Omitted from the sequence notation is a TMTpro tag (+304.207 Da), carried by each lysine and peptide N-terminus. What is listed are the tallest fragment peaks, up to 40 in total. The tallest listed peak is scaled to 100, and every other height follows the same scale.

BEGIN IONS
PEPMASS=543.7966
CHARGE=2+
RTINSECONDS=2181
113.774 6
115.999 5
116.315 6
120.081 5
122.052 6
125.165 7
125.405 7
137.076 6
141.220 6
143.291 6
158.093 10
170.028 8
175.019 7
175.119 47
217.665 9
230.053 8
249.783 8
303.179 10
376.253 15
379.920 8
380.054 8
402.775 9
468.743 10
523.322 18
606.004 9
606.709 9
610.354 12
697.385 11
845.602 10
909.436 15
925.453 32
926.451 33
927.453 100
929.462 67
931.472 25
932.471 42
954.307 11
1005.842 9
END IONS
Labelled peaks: 175.119: y1, 303.179: y2, 376.253: b1, 523.322: b2, 610.354: b3, 697.385: b4, 158.093: y1-NH3, 120.081: immonium F
Interpretation: AFSSSQR, 98%
Mods: only the fixed ones
Theoretical neutral mass: 1085.5790 Da
Mass error: -0.3 ppm
Intensity explained: 21%
Protein's organism: Mus musculus
Precursor neutral mass: 1085.579 Da

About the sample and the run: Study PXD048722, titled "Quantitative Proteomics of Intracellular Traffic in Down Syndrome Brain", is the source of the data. organism=Mus musculus. Experimental condition: strain: Ts65Dn x B6C3F1 offspring; material: cerebral cortex synaptic fraction; extract: Triton-insoluble synaptic fraction. Protease: trypsin. The instrument used was Orbitrap Fusion.